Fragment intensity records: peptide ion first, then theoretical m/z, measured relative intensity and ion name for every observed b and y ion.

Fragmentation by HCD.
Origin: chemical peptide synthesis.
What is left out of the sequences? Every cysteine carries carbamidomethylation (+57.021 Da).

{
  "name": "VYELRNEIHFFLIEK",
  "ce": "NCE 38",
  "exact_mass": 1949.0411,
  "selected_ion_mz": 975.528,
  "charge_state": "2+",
  "mz": [147.113, 263.139, 276.155, 389.239, 392.182, 452.730, 502.324, 577.801, 651.336, 661.367, 724.870, 775.410, 781.412, 904.452, 1017.536, 1154.595, 1561.816],
  "ab": [140, 90, 110, 90, 40, 80, 70, 999, 480, 30, 180, 40, 40, 490, 799, 170, 50],
  "assignment": ["y1", "b2", "y2", "y3", "b3", "b7++", "y4", "b9++", "b10++", "b5", "b11++", "b6", "b12++", "b7", "b8", "b9", "b12"]
}

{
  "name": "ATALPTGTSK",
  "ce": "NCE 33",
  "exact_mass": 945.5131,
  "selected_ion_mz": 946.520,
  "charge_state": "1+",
  "mz": [147.113, 173.092, 234.145, 244.129, 335.193, 357.213, 392.214, 493.262, 590.314, 703.398, 713.383, 774.436, 875.483],
  "ab": [20, 40, 30, 80, 40, 30, 120, 60, 999, 100, 20, 50, 10],
  "assignment": ["y1", "b2", "y2", "b3", "y3", "b4", "y4", "y5", "y6", "y7", "b8", "y8", "y9"]
}

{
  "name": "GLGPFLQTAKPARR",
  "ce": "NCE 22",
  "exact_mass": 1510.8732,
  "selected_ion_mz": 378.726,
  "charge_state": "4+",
  "mz": [171.113, 175.119, 228.134, 250.159, 314.206, 347.549, 349.725, 396.572, 400.248, 428.923, 447.930, 464.278, 499.310, 520.820, 585.340, 594.354],
  "ab": [150, 20, 30, 20, 20, 20, 30, 120, 140, 360, 999, 310, 30, 370, 20, 539],
  "assignment": ["b2", "y1", "b3", "y4++", "y5++", "y9+++", "y6++", "y10+++", "y7++", "y11+++", "y12+++", "y8++", "y4", "y9++", "b6", "y10++"]
}

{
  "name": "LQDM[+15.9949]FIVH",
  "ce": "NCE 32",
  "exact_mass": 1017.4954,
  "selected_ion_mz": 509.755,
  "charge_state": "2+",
  "mz": [156.077, 242.150, 255.145, 331.670, 357.177, 368.229, 389.184, 453.213, 504.212, 515.298, 651.281, 662.333, 764.365, 777.360, 905.419],
  "ab": [999, 240, 509, 20, 70, 130, 10, 50, 10, 150, 60, 90, 20, 390, 60],
  "assignment": ["y1", "b2", "y2", "y5++", "b3", "y3", "y6++", "y7++", "b4", "y4", "b5", "y5", "b6", "y6", "y7"]
}

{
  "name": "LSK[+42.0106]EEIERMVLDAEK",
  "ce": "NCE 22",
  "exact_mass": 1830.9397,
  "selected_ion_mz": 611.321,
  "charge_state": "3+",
  "mz": [147.113, 201.123, 347.193, 371.229, 481.260, 500.271, 514.275, 545.782, 575.304, 579.795, 602.324, 629.314, 666.845, 674.372, 731.366, 742.398, 743.385, 805.412, 816.419, 859.935],
  "ab": [20, 170, 70, 20, 60, 30, 30, 30, 50, 60, 100, 100, 140, 20, 549, 20, 90, 20, 819, 999],
  "assignment": ["y1", "b2", "y3", "b3", "y8++", "b4", "b8++", "y9++", "y5", "b9++", "y10++", "b5", "y11++", "y6", "y12++", "b6", "b12++", "y7", "y13++", "y14++"]
}

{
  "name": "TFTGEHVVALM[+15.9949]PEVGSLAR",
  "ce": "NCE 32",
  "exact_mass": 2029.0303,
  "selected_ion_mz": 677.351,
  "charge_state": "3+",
  "mz": [175.119, 246.156, 249.123, 359.240, 414.732, 436.219, 446.272, 471.738, 488.250, 503.294, 528.280, 601.797, 602.362, 673.294, 731.405, 772.362, 812.430, 828.457, 871.431, 891.464, 942.468, 975.493, 1055.552, 1088.577, 1202.587],
  "ab": [80, 10, 80, 10, 200, 20, 30, 40, 20, 270, 20, 10, 310, 80, 100, 120, 10, 999, 110, 30, 270, 30, 200, 10, 70],
  "assignment": ["y1", "y2", "b2", "y3", "y8++", "b8++", "y4", "b9++", "y9++", "y5", "b10++", "b11++", "y6", "b6", "y7", "b7", "y15++", "y8", "b8", "y17++", "b9", "y9", "b10", "y10", "b11"]
}

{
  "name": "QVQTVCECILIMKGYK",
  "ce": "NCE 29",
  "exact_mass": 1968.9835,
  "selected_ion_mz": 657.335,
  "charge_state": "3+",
  "mz": [147.113, 228.134, 356.193, 367.198, 370.212, 426.754, 483.296, 495.293, 556.309, 563.312, 626.333, 627.833, 707.848, 739.417, 757.382, 807.906, 852.501, 871.936, 965.585, 1125.616, 1254.658, 1414.689],
  "ab": [280, 290, 130, 360, 60, 190, 40, 260, 70, 140, 639, 50, 999, 679, 450, 659, 929, 340, 200, 290, 150, 210],
  "assignment": ["y1", "b2", "b3", "y3", "y6++", "y7++", "y8++", "y4", "b5", "y9++", "y5", "y10++", "y11++", "y6", "y12++", "y13++", "y7", "y14++", "y8", "y9", "y10", "y11"]
}

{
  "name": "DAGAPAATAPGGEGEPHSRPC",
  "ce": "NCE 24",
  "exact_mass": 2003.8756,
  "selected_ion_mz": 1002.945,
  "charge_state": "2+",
  "mz": [244.093, 276.101, 315.130, 483.220, 519.234, 554.257, 655.305, 726.342, 753.346, 761.839, 845.884, 865.398, 881.402, 909.913, 939.410, 945.432, 1252.544, 1279.548, 1350.586, 1451.633, 1522.670, 1690.760],
  "ab": [94, 62, 94, 62, 62, 94, 125, 250, 219, 62, 999, 94, 31, 125, 62, 125, 62, 718, 187, 156, 62, 94],
  "assignment": ["b3", "y2", "b4", "b6", "y4", "b7", "b8", "b9", "y6", "y15++", "y17++", "b19++", "y18++", "y19++", "y8", "y20++", "b15", "y12", "y13", "y14", "y15", "y17"]
}

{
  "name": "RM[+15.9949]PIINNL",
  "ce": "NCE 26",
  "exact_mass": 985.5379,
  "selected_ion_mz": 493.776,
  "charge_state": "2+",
  "mz": [132.102, 246.145, 257.644, 304.144, 314.186, 360.188, 371.207, 428.229, 473.272, 514.281, 627.365, 683.409, 741.408, 855.451],
  "ab": [220, 250, 230, 180, 80, 100, 110, 260, 60, 819, 999, 40, 729, 410],
  "assignment": ["y1", "y2", "b4++", "b2", "b5++", "y3", "b6++", "b7++", "y4", "b4", "b5", "y6", "b6", "b7"]
}

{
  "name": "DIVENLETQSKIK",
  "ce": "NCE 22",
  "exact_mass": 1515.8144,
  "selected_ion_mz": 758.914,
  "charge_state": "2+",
  "mz": [147.113, 229.118, 260.197, 328.187, 388.292, 457.229, 475.324, 530.803, 571.272, 595.325, 603.382, 629.320, 644.859, 684.356, 701.401, 704.430, 813.399, 833.473, 914.447, 946.557, 1042.505, 1060.600, 1129.537, 1189.642, 1257.632, 1288.711, 1370.716],
  "ab": [260, 420, 170, 280, 60, 180, 110, 90, 120, 370, 100, 30, 999, 210, 230, 280, 120, 430, 20, 190, 30, 340, 30, 350, 70, 120, 200],
  "assignment": ["y1", "b2", "y2", "b3", "y3", "b4", "y4", "y9++", "b5", "y10++", "y5", "b11++", "y11++", "b6", "y12++", "y6", "b7", "y7", "b8", "y8", "b9", "y9", "b10", "y10", "b11", "y11", "b12"]
}